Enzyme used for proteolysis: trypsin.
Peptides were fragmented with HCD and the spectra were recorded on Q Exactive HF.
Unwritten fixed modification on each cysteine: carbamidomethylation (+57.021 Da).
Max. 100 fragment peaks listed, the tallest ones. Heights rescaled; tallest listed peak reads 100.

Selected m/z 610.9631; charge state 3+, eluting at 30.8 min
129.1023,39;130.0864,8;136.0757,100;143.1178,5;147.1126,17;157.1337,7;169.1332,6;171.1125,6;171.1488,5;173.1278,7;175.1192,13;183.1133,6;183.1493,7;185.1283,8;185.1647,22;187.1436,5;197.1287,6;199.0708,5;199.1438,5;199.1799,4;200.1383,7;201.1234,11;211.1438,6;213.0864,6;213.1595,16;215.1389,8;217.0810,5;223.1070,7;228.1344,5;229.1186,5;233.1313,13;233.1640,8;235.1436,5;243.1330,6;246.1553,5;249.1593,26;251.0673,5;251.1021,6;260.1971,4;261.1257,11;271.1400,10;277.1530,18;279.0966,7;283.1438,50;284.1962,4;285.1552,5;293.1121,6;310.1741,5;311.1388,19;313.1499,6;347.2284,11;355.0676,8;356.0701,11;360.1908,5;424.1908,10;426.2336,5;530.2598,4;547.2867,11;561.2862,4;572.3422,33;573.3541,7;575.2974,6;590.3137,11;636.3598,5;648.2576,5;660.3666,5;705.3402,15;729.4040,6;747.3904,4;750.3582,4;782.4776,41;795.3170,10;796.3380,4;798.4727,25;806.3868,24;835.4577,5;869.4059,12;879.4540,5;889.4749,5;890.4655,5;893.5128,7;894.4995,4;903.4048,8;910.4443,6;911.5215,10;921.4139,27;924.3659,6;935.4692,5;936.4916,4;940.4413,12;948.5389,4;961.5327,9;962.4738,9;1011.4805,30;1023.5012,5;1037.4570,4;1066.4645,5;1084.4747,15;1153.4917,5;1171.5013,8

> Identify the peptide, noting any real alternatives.
IYVGNLSYDTDNESLK (0.99)

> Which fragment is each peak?
y1-18 129.1023 | y1-17 130.0864 | imm(Y) 136.0757 | y1 147.1126 | a2 249.1593 | y2 260.1971 | internal VGN 271.1400 | b2 277.1530 | internal GNL 285.1552 | y3 347.2284 | b5-17 530.2598 | b5 547.2867 | y5 590.3137 | b6 660.3666 | y6 705.3402 | y7 806.3868 | y8-18 903.4048 | y8 921.4139 | y9-18 1066.4645 | y9 1084.4747 | y10-18 1153.4917 | y10 1171.5013

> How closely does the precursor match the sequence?
Error in ppm: -0.5 (calculated m/z 610.9634).

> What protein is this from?
RRM domain-containing protein (pdam_00004120, A0A3M6UBZ5, Pocillopora damicornis), residues 6 to 21 (other genes whose proteins hold it: 1).